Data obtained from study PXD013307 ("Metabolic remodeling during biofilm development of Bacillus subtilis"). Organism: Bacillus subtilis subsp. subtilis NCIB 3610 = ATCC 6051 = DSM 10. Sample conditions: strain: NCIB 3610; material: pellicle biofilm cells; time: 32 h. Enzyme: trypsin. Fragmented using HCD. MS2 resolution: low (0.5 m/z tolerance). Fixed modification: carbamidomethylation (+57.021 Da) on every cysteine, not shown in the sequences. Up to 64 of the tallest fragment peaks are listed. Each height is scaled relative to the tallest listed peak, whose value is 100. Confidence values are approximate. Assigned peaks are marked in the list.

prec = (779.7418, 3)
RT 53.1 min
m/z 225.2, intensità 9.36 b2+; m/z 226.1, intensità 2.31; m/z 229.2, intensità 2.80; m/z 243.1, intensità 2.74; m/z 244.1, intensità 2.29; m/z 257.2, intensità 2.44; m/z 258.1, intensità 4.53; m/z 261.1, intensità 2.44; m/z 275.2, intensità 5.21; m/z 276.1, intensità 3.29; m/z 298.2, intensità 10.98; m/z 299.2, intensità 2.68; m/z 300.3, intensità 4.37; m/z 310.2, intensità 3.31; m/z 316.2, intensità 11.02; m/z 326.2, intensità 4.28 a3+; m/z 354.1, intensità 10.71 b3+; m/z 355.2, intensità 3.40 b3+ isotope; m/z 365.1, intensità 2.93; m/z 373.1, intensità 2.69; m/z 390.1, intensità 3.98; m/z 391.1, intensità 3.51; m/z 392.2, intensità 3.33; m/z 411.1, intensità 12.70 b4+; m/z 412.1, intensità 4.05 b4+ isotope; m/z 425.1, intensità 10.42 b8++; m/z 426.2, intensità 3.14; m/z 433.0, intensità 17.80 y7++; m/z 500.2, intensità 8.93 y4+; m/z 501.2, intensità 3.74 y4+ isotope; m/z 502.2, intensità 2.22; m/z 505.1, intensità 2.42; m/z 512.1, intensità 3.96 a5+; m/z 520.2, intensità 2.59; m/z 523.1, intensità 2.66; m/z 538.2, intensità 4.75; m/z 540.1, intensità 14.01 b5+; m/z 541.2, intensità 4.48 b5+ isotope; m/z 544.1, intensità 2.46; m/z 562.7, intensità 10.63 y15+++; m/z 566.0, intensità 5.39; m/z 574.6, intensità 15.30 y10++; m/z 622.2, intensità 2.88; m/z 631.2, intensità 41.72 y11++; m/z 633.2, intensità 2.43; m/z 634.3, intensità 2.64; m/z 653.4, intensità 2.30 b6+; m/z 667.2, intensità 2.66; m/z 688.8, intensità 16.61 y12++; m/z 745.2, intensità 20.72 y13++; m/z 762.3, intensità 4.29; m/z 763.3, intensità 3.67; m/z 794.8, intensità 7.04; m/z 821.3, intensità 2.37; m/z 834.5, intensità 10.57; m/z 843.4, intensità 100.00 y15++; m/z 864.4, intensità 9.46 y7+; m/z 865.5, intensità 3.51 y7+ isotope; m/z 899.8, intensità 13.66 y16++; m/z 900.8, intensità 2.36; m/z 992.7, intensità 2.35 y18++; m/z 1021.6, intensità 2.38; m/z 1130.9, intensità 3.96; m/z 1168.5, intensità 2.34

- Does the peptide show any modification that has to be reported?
  Reportable modification: yes; cyclisation to pyroglutamate on the N-terminus.

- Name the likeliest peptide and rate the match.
  (pyro)-QLEGELPVLDLPADHARPPMR
Confidence in the match: very high

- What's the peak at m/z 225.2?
  The peak at m/z 225.2 is b2+: the first 2 residues (QL), charge 1+.

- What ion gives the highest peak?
  The peak at m/z 843.4 is assigned to y15++, which represents the last 15 residues (PVLDLPADHARPPMR), charge 2+.

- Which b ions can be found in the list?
  b2, b3, b4, b5, b6 and b8.